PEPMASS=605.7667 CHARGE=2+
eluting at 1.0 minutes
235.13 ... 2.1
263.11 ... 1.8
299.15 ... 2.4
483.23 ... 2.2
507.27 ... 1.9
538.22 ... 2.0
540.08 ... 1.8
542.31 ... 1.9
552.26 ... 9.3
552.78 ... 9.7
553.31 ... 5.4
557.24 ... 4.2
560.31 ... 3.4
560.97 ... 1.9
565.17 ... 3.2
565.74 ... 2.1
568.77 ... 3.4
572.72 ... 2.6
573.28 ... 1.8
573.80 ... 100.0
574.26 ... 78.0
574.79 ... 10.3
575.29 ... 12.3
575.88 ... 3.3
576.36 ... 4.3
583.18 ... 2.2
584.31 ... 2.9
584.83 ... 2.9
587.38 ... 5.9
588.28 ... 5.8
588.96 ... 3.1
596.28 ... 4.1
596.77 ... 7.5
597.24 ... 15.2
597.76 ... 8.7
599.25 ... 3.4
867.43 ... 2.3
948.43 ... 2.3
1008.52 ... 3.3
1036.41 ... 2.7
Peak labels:
599.25 → y_4
483.23 → b_3 +YYR
1036.41 → b_7
867.43 → y_6-NH3
299.15 → a_2
584.31 → a_4
1008.52 → a_7
596.77 → prec-H2O++
Putative peptide: YYRENM[Oxidation]YR
Certainty: highly likely, 90%
PTMs: oxidation on M6
Chemical formula: C53H75N15O16S
Precursor mass error: -4.0 ppm
Backbone bonds with an ion: 3 of 7
Precursor neutral mass: 1209.519 Da
Residues whose order the peaks leave open: Y1-R3, N5-Y7

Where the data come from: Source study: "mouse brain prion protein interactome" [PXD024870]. Source organism: Mus musculus. The study maps proteins near the prion protein (PrP) in adult mouse brain by formaldehyde perfusion crosslinking and co-immunoprecipitation with the PrP-specific antibody D18. Wild-type brain immunoprecipitates (three biological replicates) are compared to immunoprecipitates from Prnp knockout brains, which serve as negative controls. Proteins were digested with trypsin. Instrument: Orbitrap Fusion ETD, CID. Fragment masses are of low resolution, good to about 0.5 m/z.